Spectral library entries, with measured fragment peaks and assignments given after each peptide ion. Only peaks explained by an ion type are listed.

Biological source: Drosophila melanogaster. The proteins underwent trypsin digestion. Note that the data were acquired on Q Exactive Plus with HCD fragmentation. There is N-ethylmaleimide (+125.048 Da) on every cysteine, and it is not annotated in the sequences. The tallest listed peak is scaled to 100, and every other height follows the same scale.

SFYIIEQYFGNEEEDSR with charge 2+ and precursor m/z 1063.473
<peaks>
175.119 : 13 y1+
207.113 : 11 a2+
235.108 : 29 b2+
243.133 : 5 int IE
249.160 : 13 int YI-CO
262.151 : 27 y2+
277.155 : 11 int YI
371.194 : 9 int IEQ
377.178 : 9 y3+
380.159 : 5 b3-H2O+
398.172 : 100 b3+
483.261 : 15 a4+
493.246 : 9 b4-H2O+
506.222 : 11 y4+
511.256 : 56 b4+
596.343 : 6 a5+
606.327 : 8 b5-H2O+
624.341 : 15 b5+
635.263 : 15 y5+
725.384 : 5 a6+
735.371 : 6 b6-H2O+
753.384 : 9 b6+
764.307 : 9 y6+
878.346 : 14 y7+
935.371 : 64 y8+
1044.508 : 17 b8+
1082.439 : 69 y9+
1245.502 : 59 y10+
1356.534 : 14 y11-NH3+
1373.563 : 36 y11+
1484.586 : 8 y12-H2O+
1485.590 : 15 y12-NH3+
1502.604 : 70 y12+
1598.654 : 4 y13-NH3+
1615.692 : 41 y13+
1728.761 : 7 y14+
</peaks>
Est. probability: 99%

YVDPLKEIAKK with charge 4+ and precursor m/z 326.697
<peaks>
129.103 : 30 y1-H2O+
130.087 : 6 y1-NH3+
136.076 : 100 imm(Y)
147.113 : 11 y1+
183.149 : 9 int PL-CO
185.092 : 2 int DP-CO
187.108 : 15 int VD-CO
200.140 : 4 int AK
211.144 : 4 int PL
213.087 : 4 int DP
215.103 : 15 int VD
230.168 : 2 y4++
235.144 : 20 a2+
263.139 : 8 b2+
275.208 : 4 y2+
277.189 : 6 y7+++
285.684 : 3 y5-H2O++
309.539 : 53 y8+++
346.245 : 7 y3+
347.882 : 9 y9+++
350.222 : 2 y6-NH3++
358.737 : 7 y6++
378.166 : 8 b3+
380.905 : 5 y10+++
415.279 : 11 y7++
442.265 : 2 int KEIA
454.800 : 6 y8-H2O++
459.330 : 5 y4+
463.806 : 55 y8++
468.282 : 2 int PLKE
512.311 : 2 y9-H2O++
512.811 : 2 y9-NH3++
521.319 : 14 y9++
570.361 : 3 y5-H2O+
588.372 : 7 y5+
652.405 : 2 int PLKEIA
716.467 : 7 y6+
829.552 : 2 y7+
</peaks>
Est. probability: 99%

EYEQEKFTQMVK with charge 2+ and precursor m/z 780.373
<peaks>
120.081 : 7 imm(F)
129.103 : 32 y1-H2O+
130.087 : 20 y1-NH3+
136.076 : 14 imm(Y)
147.113 : 50 y1+
240.098 : 7 int EQ-H2O
246.181 : 27 y2+
258.108 : 16 int EQ
265.118 : 22 a2+
275.103 : 15 b2-H2O+
293.113 : 13 b2+
377.222 : 10 y3+
404.147 : 8 b3-H2O+
421.173 : 8 int YEQ
422.155 : 7 b3+
532.203 : 5 b4-H2O+
560.795 : 6 y9-H2O++
561.287 : 9 y9-NH3++
569.800 : 10 y9++
583.263 : 5 b9-H2O++
583.760 : 6 b9-NH3++
592.271 : 8 b9++
606.329 : 13 y5+
625.316 : 7 y10-H2O++
625.817 : 8 y10-H2O++ isotope
634.323 : 18 y10++
657.785 : 6 b10++
661.246 : 6 b5-H2O+
715.854 : 16 y11++
735.383 : 7 y6-H2O+
753.397 : 17 y6+
771.369 : 100 prec-H2O++
881.493 : 17 y7+
936.406 : 8 b7-H2O+
1010.535 : 17 y8+
1121.562 : 6 y9-NH3+
1138.597 : 10 y9+
1165.514 : 6 b9-H2O+
1183.524 : 10 b9+
1267.639 : 8 y10+
1314.560 : 5 b10+
</peaks>
Est. probability: 99%

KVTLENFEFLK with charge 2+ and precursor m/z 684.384
<peaks>
102.055 : 7 imm(E)
120.081 : 46 imm(F)
129.103 : 100 y1-H2O+
130.087 : 7 y1-NH3+
147.113 : 20 y1+
228.171 : 11 b2+
260.197 : 9 y2+
407.266 : 8 y3+
675.874 : 10 prec-NH3++
926.460 : 11 y7+
1108.566 : 9 b9+
1140.595 : 39 y9+
1239.661 : 12 y10+
</peaks>
Est. probability: 99%